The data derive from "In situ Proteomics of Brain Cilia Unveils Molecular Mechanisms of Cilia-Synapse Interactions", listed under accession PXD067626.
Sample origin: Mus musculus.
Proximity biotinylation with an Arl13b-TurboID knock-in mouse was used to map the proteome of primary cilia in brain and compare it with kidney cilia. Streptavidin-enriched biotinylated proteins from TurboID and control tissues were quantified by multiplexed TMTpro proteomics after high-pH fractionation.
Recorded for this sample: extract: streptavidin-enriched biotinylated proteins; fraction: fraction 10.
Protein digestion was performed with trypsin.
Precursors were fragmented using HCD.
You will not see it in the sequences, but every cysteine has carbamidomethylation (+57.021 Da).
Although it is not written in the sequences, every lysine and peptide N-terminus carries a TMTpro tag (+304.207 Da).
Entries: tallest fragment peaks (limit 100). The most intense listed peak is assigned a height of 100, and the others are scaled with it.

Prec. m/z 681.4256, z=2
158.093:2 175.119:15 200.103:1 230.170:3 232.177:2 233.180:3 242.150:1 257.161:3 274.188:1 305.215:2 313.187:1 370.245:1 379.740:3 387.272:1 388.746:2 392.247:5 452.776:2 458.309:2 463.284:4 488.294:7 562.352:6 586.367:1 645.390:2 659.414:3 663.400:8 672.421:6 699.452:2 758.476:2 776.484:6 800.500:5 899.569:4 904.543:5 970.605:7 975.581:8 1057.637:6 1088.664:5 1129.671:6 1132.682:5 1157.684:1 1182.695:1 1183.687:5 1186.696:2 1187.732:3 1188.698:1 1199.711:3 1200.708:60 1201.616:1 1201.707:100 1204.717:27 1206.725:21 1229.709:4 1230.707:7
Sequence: SAVTIQALVR
P(correct): 0.99
Modifications: only the fixed ones; Chemical formula: C54[13C]7H109N15[15N]2O17; Calculated monoisotopic mass: 1360.8363 Da; Precursor error: +0.3 ppm; Share of listed intensity explained: 28%; Backbone bonds with an ion: 9 of 9; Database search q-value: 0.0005; Protein: Ubiquitin-protein ligase E3B (Ube3b, Q9ES34)
Interpreted peaks:
158.093  y1-NH3
175.119  y1
257.161  y2-NH3
274.188  y2
305.215  intact tag
313.187  internal IQA
370.245  y3-NH3
387.272  y3
392.247  b1
458.309  y4
463.284  b2
562.352  b3
586.367  y5
645.390  b4-H2O
663.400  b4
672.421  precursor-H2O^2
699.452  y6
758.476  b5-H2O
776.484  b5
800.500  y7
899.569  y8
904.543  b6
970.605  y9
975.581  b7
1088.664  b8
1187.732  b9